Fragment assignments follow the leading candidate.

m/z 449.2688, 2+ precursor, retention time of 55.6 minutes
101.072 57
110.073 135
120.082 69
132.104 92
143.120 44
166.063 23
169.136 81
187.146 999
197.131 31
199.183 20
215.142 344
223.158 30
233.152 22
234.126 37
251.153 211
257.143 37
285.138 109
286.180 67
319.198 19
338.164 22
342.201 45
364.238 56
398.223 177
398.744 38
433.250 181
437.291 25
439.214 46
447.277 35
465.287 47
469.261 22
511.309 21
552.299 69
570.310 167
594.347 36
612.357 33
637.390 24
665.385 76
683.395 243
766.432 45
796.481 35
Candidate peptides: unknown
Measured neutral mass: 896.523 Da

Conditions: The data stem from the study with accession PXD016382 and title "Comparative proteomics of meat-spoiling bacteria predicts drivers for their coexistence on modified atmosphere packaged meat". Peptides were produced with trypsin as the protease. Mass spectrometer Q Exactive HF-X, fragmentation HCD.